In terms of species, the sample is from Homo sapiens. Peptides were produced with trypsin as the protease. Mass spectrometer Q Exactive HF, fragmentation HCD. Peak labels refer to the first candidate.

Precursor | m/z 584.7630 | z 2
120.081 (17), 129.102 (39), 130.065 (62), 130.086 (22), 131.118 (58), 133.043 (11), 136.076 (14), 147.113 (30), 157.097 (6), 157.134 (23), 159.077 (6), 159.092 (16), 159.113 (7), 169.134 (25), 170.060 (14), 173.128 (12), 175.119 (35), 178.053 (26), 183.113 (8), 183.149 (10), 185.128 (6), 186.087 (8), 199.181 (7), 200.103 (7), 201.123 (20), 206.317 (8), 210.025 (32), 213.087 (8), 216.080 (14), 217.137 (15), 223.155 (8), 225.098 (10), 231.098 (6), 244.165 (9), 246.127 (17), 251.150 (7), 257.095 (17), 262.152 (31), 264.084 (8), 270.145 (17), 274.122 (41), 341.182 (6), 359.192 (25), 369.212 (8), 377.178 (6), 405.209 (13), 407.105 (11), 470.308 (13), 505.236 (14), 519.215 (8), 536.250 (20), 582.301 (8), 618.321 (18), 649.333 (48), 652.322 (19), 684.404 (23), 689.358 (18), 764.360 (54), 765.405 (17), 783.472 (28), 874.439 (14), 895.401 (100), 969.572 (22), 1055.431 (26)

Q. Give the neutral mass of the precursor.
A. It is 1167.511 Da, since (m/z − 1.00728) × 2 gives that value.

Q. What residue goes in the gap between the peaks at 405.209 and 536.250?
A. The spacing comes out at 131.041. That corresponds to methionine (M), residue mass 131.040.

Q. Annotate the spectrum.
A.
895.401 → y7
764.360 → y6
649.333 → y5
274.122 → b2
175.119 → y1
1055.431 → y8
536.250 → y4
246.127 → a2
405.209 → y3
407.105 → C[Carbamidomethyl]MD internal
133.043 → Imm-C(cam)

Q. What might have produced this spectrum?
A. LC[Carbamidomethyl]MDLMTER, probability 99%

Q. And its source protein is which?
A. Probable inactive 1-aminocyclopropane-1-carboxylate synthase-like protein 2 (ACCSL, Q4AC99), residues 180 to 188.

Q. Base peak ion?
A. The signal at m/z 895.401 is annotated y7: the last 7 residues (MDLMTER), charge 1+.